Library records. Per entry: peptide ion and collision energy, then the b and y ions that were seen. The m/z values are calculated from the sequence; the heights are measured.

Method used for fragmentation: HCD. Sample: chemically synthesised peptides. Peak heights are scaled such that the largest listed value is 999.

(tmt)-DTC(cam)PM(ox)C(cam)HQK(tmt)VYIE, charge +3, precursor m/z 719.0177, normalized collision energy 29
peak 148.060 I=72 "y1"
peak 261.145 I=72 "y2"
peak 345.197 I=246 "b1"
peak 424.208 I=14 "y3"
peak 446.245 I=72 "b2"
peak 523.276 I=101 "y4"
peak 573.329 I=145 "y7²⁺"
peak 574.230 I=188 "b7²⁺"
peak 606.275 I=999 "b3"
peak 638.260 I=290 "b8²⁺"
peak 653.345 I=72 "y8²⁺"
peak 775.389 I=72 "y10²⁺"
peak 816.888 I=43 "b9²⁺"
peak 850.364 I=101 "b5"
peak 855.404 I=43 "y11²⁺"
peak 866.423 I=29 "b10²⁺"
peak 880.534 I=333 "y5"
peak 905.928 I=29 "y12²⁺"
peak 947.954 I=29 "b11²⁺"
peak 1008.593 I=246 "y6"
peak 1010.394 I=72 "b6"
peak 1145.652 I=101 "y7"
peak 1305.682 I=43 "y8"

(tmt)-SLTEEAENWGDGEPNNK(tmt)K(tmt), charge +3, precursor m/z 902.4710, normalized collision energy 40
peak 317.202 I=719 "b1"
peak 367.270 I=50 "y2²⁺"
peak 376.276 I=679 "y1"
peak 424.292 I=60 "y3²⁺"
peak 430.286 I=420 "b2"
peak 481.313 I=30 "y4²⁺"
peak 529.840 I=789 "y5²⁺"
peak 531.334 I=380 "b3"
peak 622.872 I=230 "y7²⁺"
peak 660.377 I=669 "b4"
peak 680.385 I=30 "y8²⁺"
peak 708.896 I=70 "y9²⁺"
peak 733.534 I=140 "y2"
peak 789.419 I=999 "b5"
peak 801.936 I=20 "y10²⁺"
peak 847.577 I=90 "y3"
peak 860.456 I=579 "b6"
peak 989.499 I=480 "b7"
peak 1058.672 I=440 "y5"
peak 1103.542 I=390 "b8"
peak 1244.736 I=100 "y7"
peak 1289.621 I=30 "b9"
peak 1359.763 I=30 "y8"
peak 1416.785 I=60 "y9"
peak 1461.670 I=50 "b11"
peak 1647.734 I=40 "b13"

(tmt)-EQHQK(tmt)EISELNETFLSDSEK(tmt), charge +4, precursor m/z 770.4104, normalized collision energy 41
peak 312.669 I=80 "b3²⁺"
peak 359.213 I=190 "b1"
peak 370.554 I=210 "b5³⁺"
peak 376.276 I=829 "y1"
peak 376.698 I=90 "b4²⁺"
peak 413.568 I=480 "b6³⁺"
peak 451.263 I=280 "b7³⁺"
peak 480.273 I=140 "b8³⁺"
peak 487.271 I=200 "b2"
peak 505.318 I=400 "y2"
peak 523.288 I=490 "b9³⁺"
peak 555.327 I=220 "b5²⁺"
peak 560.982 I=160 "b10³⁺"
peak 592.350 I=879 "y3"
peak 598.997 I=200 "b11³⁺"
peak 619.848 I=689 "b6²⁺"
peak 624.330 I=200 "b3"
peak 642.011 I=70 "b12³⁺"
peak 676.390 I=509 "b7²⁺"
peak 707.377 I=480 "y4"
peak 719.906 I=270 "b8²⁺"
peak 752.389 I=120 "b4"
peak 776.418 I=180 "y16³⁺"
peak 784.428 I=899 "b9²⁺"
peak 794.409 I=999 "y5"
peak 840.970 I=330 "b10²⁺"
peak 897.991 I=430 "b11²⁺"
peak 907.493 I=240 "y6"
peak 962.512 I=230 "b12²⁺"
peak 1013.036 I=50 "b13²⁺"
peak 1054.562 I=50 "y7"

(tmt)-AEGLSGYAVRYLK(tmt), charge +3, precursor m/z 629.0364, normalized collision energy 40
peak 301.207 I=390 "b1"
peak 376.276 I=999 "y1"
peak 430.250 I=250 "b2"
peak 487.271 I=270 "b3"
peak 489.360 I=440 "y2"
peak 599.861 I=60 "y8²⁺"
peak 600.355 I=290 "b4"
peak 617.343 I=190 "b10²⁺"
peak 643.377 I=100 "y9²⁺"
peak 652.423 I=509 "y3"
peak 698.875 I=70 "b11²⁺"
peak 728.430 I=280 "y11²⁺"
peak 744.409 I=659 "b6"
peak 792.951 I=200 "y12²⁺"
peak 907.472 I=410 "b7"
peak 978.509 I=330 "b8"
peak 1077.578 I=90 "b9"
peak 1285.747 I=80 "y9"

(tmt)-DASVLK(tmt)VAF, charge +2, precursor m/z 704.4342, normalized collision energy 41
peak 166.086 I=20 "y1"
peak 345.197 I=589 "b1"
peak 416.234 I=310 "b2"
peak 503.266 I=899 "b3"
peak 536.842 I=889 "b6²⁺"
peak 586.376 I=400 "b7²⁺"
peak 602.335 I=999 "b4"
peak 621.895 I=150 "b8²⁺"
peak 693.450 I=230 "y4"
peak 715.419 I=829 "b5"
peak 806.534 I=190 "y5"
peak 905.602 I=70 "y6"
peak 992.634 I=90 "y7"
peak 1063.671 I=90 "y8"
peak 1072.677 I=20 "b6"

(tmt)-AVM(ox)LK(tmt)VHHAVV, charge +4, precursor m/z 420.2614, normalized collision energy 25
peak 118.086 I=160 "y1"
peak 217.155 I=30 "y2"
peak 400.276 I=40 "b2"
peak 418.598 I=40 "b7³⁺"
peak 464.285 I=490 "b8³⁺"
peak 487.964 I=999 "b9³⁺"
peak 509.330 I=40 "b5²⁺"
peak 509.822 I=30 "y7²⁺"
peak 520.986 I=440 "b10³⁺"
peak 547.311 I=30 "b3"
peak 558.864 I=40 "b6²⁺"
peak 627.394 I=120 "b7²⁺"

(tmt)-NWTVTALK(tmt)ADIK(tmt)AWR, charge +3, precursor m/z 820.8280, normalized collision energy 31
peak 175.119 I=485 "y1"
peak 344.213 I=428 "b1"
peak 361.198 I=86 "y2"
peak 395.250 I=57 "y4²⁺"
peak 432.235 I=29 "y3"
peak 451.792 I=885 "y5²⁺"
peak 530.292 I=171 "b2"
peak 631.340 I=171 "b3"
peak 686.921 I=314 "b8²⁺"
peak 722.440 I=171 "b9²⁺"
peak 723.453 I=143 "y8²⁺"
peak 730.409 I=143 "b4"
peak 779.953 I=999 "b10²⁺"
peak 831.456 I=114 "b5"
peak 866.038 I=257 "y11²⁺"
peak 902.577 I=485 "y5"
peak 915.572 I=143 "y12²⁺"
peak 966.096 I=457 "y13²⁺"
peak 1015.124 I=57 "b12²⁺"
peak 1015.577 I=86 "b7"
peak 1017.604 I=57 "y6"
peak 1050.643 I=171 "b13²⁺"
peak 1059.135 I=285 "y14²⁺"
peak 1088.641 I=114 "y7"
peak 1143.682 I=285 "b14²⁺"
peak 1558.899 I=86 "b10"

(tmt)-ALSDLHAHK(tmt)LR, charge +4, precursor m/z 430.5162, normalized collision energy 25
peak 175.119 I=53 "y1"
peak 288.203 I=11 "y2"
peak 301.207 I=21 "b1"
peak 330.877 I=351 "y6³⁺"
peak 368.572 I=999 "y7³⁺"
peak 391.764 I=170 "y4²⁺"
peak 427.282 I=701 "y5²⁺"
peak 433.750 I=106 "b6²⁺"
peak 435.924 I=21 "y9³⁺"
peak 469.269 I=32 "b7²⁺"
peak 477.954 I=32 "b9³⁺"
peak 495.812 I=308 "y6²⁺"
peak 515.649 I=42 "b10³⁺"
peak 552.354 I=32 "y7²⁺"
peak 609.867 I=11 "y8²⁺"
peak 616.350 I=659 "b4"
peak 653.383 I=21 "y9²⁺"
peak 729.434 I=149 "b5"

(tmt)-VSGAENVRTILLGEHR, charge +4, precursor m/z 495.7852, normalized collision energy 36
peak 156.593 I=50 "y2²⁺"
peak 175.119 I=410 "y1"
peak 249.625 I=90 "y4²⁺"
peak 306.167 I=110 "y5²⁺"
peak 312.178 I=470 "y2"
peak 329.239 I=80 "b1"
peak 416.271 I=40 "b2"
peak 441.220 I=110 "y3"
peak 473.292 I=250 "b3"
peak 498.242 I=999 "y4"
peak 503.283 I=20 "y13³⁺"
peak 521.796 I=240 "b8²⁺"
peak 544.329 I=240 "b4"
peak 547.825 I=30 "y9²⁺"
peak 551.301 I=40 "y15³⁺"
peak 572.320 I=709 "b9²⁺"
peak 597.359 I=50 "y10²⁺"
peak 611.326 I=519 "y5"
peak 628.862 I=979 "b10²⁺"
peak 654.381 I=100 "y11²⁺"
peak 673.372 I=100 "b5"
peak 685.404 I=949 "b11²⁺"
peak 718.902 I=60 "y12²⁺"
peak 724.410 I=100 "y6"
peak 741.946 I=50 "b12²⁺"
peak 770.456 I=60 "b13²⁺"
peak 787.415 I=40 "b6"
peak 826.447 I=30 "y15²⁺"

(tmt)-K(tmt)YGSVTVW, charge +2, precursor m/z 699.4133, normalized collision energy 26
peak 205.097 I=70 "y1"
peak 304.166 I=50 "y2"
peak 447.776 I=60 "b4²⁺"
peak 497.310 I=160 "b5²⁺"
peak 547.834 I=759 "b6²⁺"
peak 587.428 I=40 "b1"
peak 597.368 I=999 "b7²⁺"
peak 807.513 I=10 "b3"
peak 894.545 I=30 "b4"
peak 993.613 I=70 "b5"
peak 1094.661 I=100 "b6"
peak 1193.729 I=40 "b7"

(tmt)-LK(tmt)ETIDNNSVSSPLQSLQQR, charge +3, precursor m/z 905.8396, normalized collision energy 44
peak 175.119 I=609 "y1"
peak 303.178 I=180 "y2"
peak 343.254 I=440 "b1"
peak 350.760 I=130 "b2²⁺"
peak 415.281 I=490 "b3²⁺"
peak 431.236 I=170 "y3"
peak 465.805 I=529 "b4²⁺"
peak 522.347 I=140 "b5²⁺"
peak 544.320 I=80 "y4"
peak 572.309 I=30 "y10²⁺"
peak 579.860 I=999 "b6²⁺"
peak 631.352 I=300 "y5"
peak 636.882 I=410 "b7²⁺"
peak 693.903 I=330 "b8²⁺"
peak 700.512 I=160 "b2"
peak 737.419 I=120 "b9²⁺"
peak 759.411 I=250 "y6"
peak 829.555 I=230 "b3"
peak 872.495 I=190 "y7"
peak 930.602 I=160 "b4"
peak 969.548 I=420 "y8"
peak 1043.687 I=50 "b5"
peak 1056.580 I=140 "y9"
peak 1143.612 I=340 "y10"
peak 1158.714 I=160 "b6"
peak 1242.680 I=100 "y11"
peak 1272.756 I=90 "b7"
peak 1329.712 I=40 "y12"
peak 1386.799 I=30 "b8"
peak 1557.798 I=40 "y14"